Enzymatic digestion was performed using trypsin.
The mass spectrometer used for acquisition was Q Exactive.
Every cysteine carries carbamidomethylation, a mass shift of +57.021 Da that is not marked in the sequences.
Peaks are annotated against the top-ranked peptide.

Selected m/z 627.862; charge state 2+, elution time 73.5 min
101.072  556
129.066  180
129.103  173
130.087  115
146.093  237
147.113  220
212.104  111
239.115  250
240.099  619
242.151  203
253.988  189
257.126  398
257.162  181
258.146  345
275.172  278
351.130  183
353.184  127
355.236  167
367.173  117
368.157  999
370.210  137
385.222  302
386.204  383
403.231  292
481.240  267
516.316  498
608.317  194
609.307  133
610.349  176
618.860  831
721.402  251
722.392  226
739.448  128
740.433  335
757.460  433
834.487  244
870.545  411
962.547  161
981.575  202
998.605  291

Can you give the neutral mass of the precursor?
Taking the proton mass 1.00728 off the m/z and then multiplying by 2 gives 1253.709 Da.

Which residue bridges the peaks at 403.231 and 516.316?
Spacing 113.085 -> leucine or isoleucine (L/I), residue mass 113.084.

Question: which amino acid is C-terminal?
Lysine, symbol K.

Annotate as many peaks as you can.
101.07 = a1 | 129.10 = y1-H2O | 130.09 = y1-NH3 | 147.11 = y1 | 239.12 = b2-H2O | 240.10 = b2-NH3 | 242.15 = internal-QL | 257.13 = b2 | 257.16 = y2-H2O | 258.15 = y2-NH3 | 275.17 = y2 | 355.24 = internal-LQL | 367.17 = b3-H2O | 368.16 = b3-NH3 | 370.21 = internal-QQL | 385.22 = y3-H2O | 386.20 = y3-NH3 | 403.23 = y3 | 481.24 = b4-NH3 | 516.32 = y4 | 608.32 = b5-H2O | 609.31 = b5-NH3 | 618.86 = p-H2O++ | 721.40 = b6-H2O | 722.39 = b6-NH3 | 740.43 = y6-NH3 | 757.46 = y6 | 834.49 = b7-H2O | 870.55 = y7 | 962.55 = b8-H2O | 981.58 = y8-NH3 | 998.61 = y8

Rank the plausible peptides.
QQQLQLLQQK
Reliability: near certain, 99%

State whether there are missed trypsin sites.
No missed cleavages.

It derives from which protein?
ATP-dependent DEAD/H RNA helicase, putative (Tc00.1047053468941.9, Q4CKM6, Trypanosoma cruzi), residues 152 to 161.

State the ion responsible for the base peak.
It is b3-NH3 at m/z 368.157: the first 3 residues (QQQ), charge 1+ after loss of ammonia.